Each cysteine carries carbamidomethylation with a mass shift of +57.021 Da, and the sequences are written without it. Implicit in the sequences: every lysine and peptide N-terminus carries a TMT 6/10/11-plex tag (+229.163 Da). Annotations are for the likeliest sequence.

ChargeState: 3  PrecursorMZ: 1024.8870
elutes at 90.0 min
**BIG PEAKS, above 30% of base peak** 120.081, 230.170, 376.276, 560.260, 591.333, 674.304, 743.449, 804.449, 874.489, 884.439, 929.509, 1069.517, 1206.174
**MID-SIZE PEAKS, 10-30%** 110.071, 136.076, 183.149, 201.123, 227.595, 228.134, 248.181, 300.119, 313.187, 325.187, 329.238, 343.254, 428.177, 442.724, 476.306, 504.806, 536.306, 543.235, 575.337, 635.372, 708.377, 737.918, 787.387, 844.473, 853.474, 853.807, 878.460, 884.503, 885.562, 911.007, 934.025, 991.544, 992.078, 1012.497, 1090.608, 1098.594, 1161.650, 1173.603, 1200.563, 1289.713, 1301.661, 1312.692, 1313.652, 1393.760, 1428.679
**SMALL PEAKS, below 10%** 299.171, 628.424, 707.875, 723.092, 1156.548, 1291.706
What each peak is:
874.489  b6
230.170  cleaved tag
743.449  b5
376.276  y1
536.306  y2
878.460  y5
635.372  y3
991.544  y6
1301.661  b10
1173.603  b9
1090.608  y7
428.177  internal-PSDQ
1161.650  y8
300.119  internal-PSD
343.254  b1
1289.713  y9
313.187  internal-QIA
628.424  b4
299.171  internal-ANL
Candidate: IATLDMPSDQIAANLQAVINEVCK, 99%
Modified residues: only the fixed ones; Calculated monoisotopic mass: 3071.6401 Da; Backbone bonds with an ion: 14 of 23; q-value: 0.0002; Protein match: Large ribosomal subunit protein uL1m (Mrpl1, Q99N96); Position in protein: 262-285; Observed mass: 3071.639 Da; Residues the ladder does not order: A2-L4, P7-D9, I11-L15, N20-E21

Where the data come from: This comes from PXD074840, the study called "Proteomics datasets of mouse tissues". Sample origin: Mus musculus. Sample details: strain: C57BL/6N; sex: male and female mixed in TMT set. The protein sample was treated with trypsin for digestion. The instrument in this experiment was Orbitrap Exploris 240; ions were fragmented by HCD.